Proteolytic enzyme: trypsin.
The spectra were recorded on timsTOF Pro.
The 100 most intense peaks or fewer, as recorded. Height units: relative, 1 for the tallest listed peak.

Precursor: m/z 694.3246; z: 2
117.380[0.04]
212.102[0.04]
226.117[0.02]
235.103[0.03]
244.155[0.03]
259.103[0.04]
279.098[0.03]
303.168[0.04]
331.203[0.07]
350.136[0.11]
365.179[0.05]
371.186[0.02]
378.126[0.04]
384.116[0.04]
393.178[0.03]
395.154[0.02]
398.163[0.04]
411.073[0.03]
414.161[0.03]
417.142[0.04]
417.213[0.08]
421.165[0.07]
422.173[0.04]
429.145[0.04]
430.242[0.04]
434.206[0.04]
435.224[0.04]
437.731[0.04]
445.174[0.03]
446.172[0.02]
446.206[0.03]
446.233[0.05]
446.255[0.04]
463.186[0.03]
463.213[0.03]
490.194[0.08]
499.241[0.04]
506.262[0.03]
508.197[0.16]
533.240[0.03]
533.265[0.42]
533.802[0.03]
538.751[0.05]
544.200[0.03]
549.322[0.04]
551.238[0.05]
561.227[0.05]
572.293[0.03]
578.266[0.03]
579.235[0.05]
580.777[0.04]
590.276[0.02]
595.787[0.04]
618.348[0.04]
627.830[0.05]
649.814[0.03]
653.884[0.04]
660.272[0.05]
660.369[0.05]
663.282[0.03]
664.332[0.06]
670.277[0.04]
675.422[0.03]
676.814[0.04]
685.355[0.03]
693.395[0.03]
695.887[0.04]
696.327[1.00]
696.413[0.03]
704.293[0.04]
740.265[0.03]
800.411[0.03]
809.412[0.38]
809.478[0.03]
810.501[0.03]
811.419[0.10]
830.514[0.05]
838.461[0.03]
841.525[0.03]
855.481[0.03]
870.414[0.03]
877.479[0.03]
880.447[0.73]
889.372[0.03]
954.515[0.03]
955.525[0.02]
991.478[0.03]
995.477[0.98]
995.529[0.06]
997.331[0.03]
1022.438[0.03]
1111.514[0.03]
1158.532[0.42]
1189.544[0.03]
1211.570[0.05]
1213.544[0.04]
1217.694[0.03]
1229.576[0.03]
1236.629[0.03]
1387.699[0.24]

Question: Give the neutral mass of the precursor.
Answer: Mass (neutral) 1386.635 Da, computed as (m/z − 1.00728) × 2.

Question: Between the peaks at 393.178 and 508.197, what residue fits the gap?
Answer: Observed difference: 115.019. Matching residue: aspartate (D). Residue mass: 115.027.

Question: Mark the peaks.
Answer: y3 +GVR at 331.203 | y4 +D at 446.233 | y5 +S at 533.265 | y6 +Y at 696.327 | y7 +I at 809.412 | y8 +A at 880.447 | y9 +D at 995.477 | y10 +Y at 1158.532 | y11 +A at 1229.576 | b4 at 393.178 | b5 +D at 508.197 | b6 +A at 579.235 | b12 at 1213.544 | y11-H2O at 1211.570 | b3-H2O at 212.102 | b5-H2O at 490.194 | b6-H2O at 561.227 | a4 at 365.179 | int YD at 279.098 | int AYD at 350.136 | int AIYS at 435.224 | int YDAI at 463.213

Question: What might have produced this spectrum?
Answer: ASAYDAIYSDGVR
Match probability: 99%

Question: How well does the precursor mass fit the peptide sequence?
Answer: From the calculated m/z, 694.3281, an error of -5.0 ppm follows.

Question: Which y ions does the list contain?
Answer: y3, y4, y5, y6, y7, y8, y9, y10 and y11.

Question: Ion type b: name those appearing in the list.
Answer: b4, b5, b6 and b12.

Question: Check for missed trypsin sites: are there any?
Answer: It has none.